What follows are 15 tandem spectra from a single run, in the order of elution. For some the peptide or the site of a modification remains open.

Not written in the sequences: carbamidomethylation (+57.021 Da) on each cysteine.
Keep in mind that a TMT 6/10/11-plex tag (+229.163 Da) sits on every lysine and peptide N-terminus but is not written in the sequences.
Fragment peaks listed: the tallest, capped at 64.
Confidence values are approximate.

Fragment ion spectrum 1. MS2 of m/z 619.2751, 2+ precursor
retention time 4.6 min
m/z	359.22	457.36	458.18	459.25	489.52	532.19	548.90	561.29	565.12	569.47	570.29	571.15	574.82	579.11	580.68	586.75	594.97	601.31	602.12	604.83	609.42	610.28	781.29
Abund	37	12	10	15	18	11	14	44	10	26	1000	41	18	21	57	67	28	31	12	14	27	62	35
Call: not identified
Observed mass: 1236.536 Da

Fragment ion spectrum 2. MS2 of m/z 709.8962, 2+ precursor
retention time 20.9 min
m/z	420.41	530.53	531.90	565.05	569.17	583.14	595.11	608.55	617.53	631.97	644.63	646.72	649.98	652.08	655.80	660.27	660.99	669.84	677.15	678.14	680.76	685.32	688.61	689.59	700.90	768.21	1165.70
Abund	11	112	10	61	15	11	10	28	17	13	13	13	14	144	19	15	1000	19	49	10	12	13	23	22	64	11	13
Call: unknown
Observed mass: 1417.778 Da

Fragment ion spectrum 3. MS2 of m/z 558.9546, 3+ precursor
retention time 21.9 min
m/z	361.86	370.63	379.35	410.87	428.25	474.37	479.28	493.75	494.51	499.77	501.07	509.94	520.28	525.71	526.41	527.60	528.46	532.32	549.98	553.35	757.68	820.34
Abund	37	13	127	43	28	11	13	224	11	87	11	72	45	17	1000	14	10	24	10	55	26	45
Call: SKT[Phospho]PPRQS[Phospho]R
Confidence: uncertain, 40%
Other candidates: S[Phospho]KTPPRQS[Phospho]R (outside chance, 10%)
Observed mass: 1673.842 Da
Interpreted peaks (best match): 361.86 y6-H3PO4^2; 379.35 b3-H3PO4^2; 410.87 y6^2; 526.41 p-H3PO4^3; 757.68 b3-H3PO4; 820.34 y6

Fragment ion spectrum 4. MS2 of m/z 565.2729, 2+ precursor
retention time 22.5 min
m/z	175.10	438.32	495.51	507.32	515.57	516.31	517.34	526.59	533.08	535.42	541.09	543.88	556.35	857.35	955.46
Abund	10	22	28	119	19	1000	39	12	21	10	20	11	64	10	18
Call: none found
Observed mass: 1128.531 Da

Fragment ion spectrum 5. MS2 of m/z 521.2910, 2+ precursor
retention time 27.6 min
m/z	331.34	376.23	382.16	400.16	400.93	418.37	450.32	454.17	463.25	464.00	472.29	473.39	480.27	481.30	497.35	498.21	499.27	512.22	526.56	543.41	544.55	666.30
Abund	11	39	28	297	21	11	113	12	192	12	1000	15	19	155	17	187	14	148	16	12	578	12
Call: unassigned
Observed mass: 1040.567 Da

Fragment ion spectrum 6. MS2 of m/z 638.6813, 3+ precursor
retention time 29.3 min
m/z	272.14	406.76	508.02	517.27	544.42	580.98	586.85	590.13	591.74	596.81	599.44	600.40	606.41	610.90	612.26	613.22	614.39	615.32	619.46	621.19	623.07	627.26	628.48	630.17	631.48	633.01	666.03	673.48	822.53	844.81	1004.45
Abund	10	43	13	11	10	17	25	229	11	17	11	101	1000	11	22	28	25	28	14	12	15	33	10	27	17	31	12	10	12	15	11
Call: unknown
Observed mass: 1913.022 Da

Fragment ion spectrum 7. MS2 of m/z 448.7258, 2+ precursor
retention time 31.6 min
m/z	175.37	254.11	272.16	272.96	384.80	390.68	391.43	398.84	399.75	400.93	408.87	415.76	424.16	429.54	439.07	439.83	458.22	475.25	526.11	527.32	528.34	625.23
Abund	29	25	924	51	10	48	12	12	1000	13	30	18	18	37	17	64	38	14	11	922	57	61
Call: no peptide assigned
Observed mass: 895.437 Da

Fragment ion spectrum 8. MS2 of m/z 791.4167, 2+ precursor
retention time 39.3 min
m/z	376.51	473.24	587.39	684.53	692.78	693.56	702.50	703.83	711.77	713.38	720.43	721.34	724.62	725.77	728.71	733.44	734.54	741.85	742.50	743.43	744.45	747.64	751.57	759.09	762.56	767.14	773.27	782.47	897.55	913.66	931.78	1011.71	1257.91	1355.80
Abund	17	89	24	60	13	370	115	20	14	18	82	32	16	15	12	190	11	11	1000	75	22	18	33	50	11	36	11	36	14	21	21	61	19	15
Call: not identified
Observed mass: 1580.819 Da

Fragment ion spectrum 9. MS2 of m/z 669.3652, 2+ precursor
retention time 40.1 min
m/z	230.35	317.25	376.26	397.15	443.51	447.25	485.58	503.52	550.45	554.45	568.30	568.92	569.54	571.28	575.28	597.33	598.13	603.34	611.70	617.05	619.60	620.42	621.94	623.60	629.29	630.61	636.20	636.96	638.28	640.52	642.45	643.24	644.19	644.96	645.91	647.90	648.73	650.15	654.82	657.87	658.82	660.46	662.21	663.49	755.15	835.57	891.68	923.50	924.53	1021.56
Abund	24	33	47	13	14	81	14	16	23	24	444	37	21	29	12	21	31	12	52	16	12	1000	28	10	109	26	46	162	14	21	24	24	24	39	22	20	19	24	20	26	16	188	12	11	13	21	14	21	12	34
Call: SPAT[Phospho]PQAK
Confidence: probable, 90%
Matched intensity: 63% | Observed mass: 1336.716 Da
Interpreted peaks: 317.25 b1; 376.26 y1; 447.25 y2; 568.30 b4-H3PO4; 620.42 p-H3PO4^2; 660.46 p-H2O^2; 835.57 y5-H2O; 923.50 y7-H3PO4; 1021.56 y7

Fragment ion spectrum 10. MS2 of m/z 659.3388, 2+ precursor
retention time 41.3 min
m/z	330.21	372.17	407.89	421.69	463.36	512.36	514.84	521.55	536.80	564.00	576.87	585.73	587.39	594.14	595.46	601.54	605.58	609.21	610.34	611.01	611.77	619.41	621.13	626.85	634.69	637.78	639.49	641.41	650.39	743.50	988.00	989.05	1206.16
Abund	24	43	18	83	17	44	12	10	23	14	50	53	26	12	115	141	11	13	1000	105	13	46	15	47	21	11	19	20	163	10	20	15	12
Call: no reliable match
Observed mass: 1316.663 Da

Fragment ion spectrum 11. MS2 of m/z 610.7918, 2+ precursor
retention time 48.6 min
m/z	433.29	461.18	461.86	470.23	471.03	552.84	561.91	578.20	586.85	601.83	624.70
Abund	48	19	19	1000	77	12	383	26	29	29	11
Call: no peptide assigned
Observed mass: 1219.569 Da

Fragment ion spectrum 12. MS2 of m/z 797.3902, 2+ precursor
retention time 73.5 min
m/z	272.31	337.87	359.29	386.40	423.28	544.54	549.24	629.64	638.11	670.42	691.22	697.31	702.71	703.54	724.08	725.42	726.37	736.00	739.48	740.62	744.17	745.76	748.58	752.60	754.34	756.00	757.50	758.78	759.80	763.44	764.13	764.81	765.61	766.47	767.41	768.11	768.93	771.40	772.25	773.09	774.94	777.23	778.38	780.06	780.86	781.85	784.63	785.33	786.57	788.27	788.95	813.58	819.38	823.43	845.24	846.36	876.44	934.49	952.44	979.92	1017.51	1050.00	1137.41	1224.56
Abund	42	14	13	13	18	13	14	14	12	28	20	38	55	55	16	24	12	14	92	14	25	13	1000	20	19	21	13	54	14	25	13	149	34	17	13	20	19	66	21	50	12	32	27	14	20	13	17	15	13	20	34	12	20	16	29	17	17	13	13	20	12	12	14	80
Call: no confident match
Observed mass: 1592.766 Da

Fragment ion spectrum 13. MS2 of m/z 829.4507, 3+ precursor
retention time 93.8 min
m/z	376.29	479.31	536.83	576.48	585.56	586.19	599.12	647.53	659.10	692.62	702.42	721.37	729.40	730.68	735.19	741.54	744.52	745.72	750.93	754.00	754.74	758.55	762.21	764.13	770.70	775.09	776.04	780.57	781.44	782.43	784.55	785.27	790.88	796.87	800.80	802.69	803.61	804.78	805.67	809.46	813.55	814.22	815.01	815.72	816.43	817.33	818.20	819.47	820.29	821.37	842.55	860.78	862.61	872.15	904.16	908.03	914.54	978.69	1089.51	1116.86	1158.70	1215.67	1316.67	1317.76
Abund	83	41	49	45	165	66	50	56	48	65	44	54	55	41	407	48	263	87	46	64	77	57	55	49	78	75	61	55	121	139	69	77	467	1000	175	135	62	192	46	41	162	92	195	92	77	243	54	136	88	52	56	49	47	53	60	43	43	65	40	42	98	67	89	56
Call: KSTS[Phospho]IDTGPTESPASLK
Confidence: uncertain, 40%
Other candidates: KST[Phospho]SIDTGPTESPASLK (outside chance, 20%); KS[Phospho]TSIDTGPTESPASLK (outside chance, 15%)
Observed mass: 2485.330 Da
Interpreted peaks (best match): 376.29 y1; 479.31 b5-H3PO4^2; 536.83 b6-H3PO4^2; 576.48 y3; 647.53 y4; 659.10 y11^2; 744.52 y5; 745.72 y5+i; 758.55 b3-NH3; 796.87 p-H3PO4^3; 813.55 y6-H2O; 819.47 b11-H2O^2; 1158.70 y9; 1215.67 y10; 1316.67 y11; 1317.76 y11+i

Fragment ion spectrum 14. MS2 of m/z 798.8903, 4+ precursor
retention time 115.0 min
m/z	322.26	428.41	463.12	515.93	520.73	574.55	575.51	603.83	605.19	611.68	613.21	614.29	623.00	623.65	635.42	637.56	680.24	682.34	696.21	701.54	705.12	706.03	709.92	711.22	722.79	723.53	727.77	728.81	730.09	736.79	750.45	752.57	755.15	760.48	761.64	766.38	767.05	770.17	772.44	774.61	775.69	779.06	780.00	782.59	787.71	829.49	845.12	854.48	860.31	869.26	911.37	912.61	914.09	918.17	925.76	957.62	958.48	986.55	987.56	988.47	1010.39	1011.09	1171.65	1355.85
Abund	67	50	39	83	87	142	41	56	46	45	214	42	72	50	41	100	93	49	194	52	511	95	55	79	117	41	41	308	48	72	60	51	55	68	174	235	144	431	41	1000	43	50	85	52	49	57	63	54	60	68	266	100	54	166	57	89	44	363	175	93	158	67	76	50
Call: unidentified
Observed mass: 3191.532 Da

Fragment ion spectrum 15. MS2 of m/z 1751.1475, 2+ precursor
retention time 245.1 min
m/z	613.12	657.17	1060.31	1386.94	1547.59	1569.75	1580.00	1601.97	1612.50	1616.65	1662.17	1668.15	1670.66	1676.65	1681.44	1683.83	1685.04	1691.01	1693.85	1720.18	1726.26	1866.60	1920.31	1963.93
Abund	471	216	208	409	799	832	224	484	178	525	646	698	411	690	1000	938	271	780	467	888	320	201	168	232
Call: no reliable match
Observed mass: 3500.280 Da

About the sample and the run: The sample derives from Mus musculus. Sample details: material: striatum; treatment: L-DOPA; extract: phosphopeptide enrichment (Fe-NTA). The protease used was trypsin. The fragmentation method was CID, and the measurements were made on Orbitrap Fusion. Fragment m/z values are accurate only to about 0.5.